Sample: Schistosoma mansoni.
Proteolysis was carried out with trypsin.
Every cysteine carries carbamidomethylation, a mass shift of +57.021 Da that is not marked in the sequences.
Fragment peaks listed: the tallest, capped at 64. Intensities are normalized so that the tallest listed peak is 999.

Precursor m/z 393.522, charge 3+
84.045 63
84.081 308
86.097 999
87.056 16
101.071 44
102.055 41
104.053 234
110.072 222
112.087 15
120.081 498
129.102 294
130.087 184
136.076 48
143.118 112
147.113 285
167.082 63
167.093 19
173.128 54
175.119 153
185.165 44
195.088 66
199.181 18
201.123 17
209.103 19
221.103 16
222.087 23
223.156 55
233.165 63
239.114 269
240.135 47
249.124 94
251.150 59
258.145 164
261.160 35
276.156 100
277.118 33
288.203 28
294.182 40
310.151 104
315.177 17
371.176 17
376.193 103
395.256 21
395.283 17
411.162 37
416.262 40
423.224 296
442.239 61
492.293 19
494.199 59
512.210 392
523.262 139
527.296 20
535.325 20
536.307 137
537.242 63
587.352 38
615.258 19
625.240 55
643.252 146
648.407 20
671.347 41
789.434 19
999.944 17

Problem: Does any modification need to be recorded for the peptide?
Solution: No modification to report.

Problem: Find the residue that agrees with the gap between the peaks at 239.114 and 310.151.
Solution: Here the gap is 71.037, a match for alanine (A) with its residue mass of 71.037.

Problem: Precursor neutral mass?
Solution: Using (m/z − 1.00728) × 3, the mass is 1177.544 Da.

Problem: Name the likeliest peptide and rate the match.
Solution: THASDMLFEK, probability 99%

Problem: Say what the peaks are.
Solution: y1 147.113; y2 276.156; y3 423.224; y4 536.307; b2 239.114; b3 310.151; b5 512.210; b6 643.252; y1-H2O 129.102; y1-NH3 130.087; y2-H2O 258.145; b2-H2O 221.103; b5-H2O 494.199; b6-H2O 625.240; a6 615.258; HA internal 209.103; LF-CO internal 233.165; FE-CO internal 249.124; LF internal 261.160; FE internal 277.118; HASD internal 411.162; imm. E-H2O 84.045; imm. K-NH3 84.081; imm. L/I 86.097; imm. E 102.055; imm. M 104.053; imm. H 110.072; imm. F 120.081

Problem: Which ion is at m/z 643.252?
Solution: Assignment for m/z 643.252: b6, i.e. the first 6 residues (THASDM), charge 1+.

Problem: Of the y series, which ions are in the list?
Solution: y1, y2, y3 and y4.

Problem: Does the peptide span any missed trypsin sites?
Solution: None present.

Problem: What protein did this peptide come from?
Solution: Proline--tRNA ligase (A0A3Q0KMZ1), residues 158 to 167.